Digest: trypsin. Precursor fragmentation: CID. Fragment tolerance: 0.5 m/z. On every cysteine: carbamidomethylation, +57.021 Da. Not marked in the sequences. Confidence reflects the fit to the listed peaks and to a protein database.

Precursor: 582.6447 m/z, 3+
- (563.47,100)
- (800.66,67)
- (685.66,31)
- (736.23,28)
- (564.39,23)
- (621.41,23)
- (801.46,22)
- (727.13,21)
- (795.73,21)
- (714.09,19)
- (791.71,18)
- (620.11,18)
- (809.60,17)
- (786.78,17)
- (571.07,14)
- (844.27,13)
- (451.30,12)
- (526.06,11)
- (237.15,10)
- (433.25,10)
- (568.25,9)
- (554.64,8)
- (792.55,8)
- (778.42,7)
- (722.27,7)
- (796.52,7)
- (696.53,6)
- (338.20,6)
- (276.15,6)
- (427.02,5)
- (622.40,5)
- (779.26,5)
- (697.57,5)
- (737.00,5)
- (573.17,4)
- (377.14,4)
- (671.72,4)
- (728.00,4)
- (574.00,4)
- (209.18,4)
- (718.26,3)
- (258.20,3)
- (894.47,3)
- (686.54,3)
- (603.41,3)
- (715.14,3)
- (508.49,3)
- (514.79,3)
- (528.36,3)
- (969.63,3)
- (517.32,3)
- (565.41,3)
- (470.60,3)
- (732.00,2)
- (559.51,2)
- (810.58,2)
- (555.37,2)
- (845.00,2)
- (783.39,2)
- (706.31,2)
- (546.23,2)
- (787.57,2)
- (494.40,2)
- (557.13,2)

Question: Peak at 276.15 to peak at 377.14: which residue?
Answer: The two peaks differ by 100.99; this matches threonine (T), residue mass 101.05.

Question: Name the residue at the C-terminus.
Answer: The residue is lysine (K).

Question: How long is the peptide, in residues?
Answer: A total of 15 residues.

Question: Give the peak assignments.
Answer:
563.47  b10^2
800.66  b14^2
685.66  b12^2
736.23  y6 or b13^2
621.41  y5
727.13  b13-H2O^2
795.73  y14^2
620.11  b11^2
526.06  y9^2
237.15  b2-NH3
696.53  b6
276.15  y2
622.40  y5 isotope
377.14  y3
258.20  y2-H2O
894.47  y8
603.41  y5-H2O

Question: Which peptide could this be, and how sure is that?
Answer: RPVITERSADLMTEK
Confidence: very high, 99%

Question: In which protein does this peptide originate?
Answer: Large ribosomal subunit protein uL23 (rplW, P42924), residues 10 to 24.

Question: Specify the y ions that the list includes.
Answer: y2, y3, y5, y8, y9 and y14.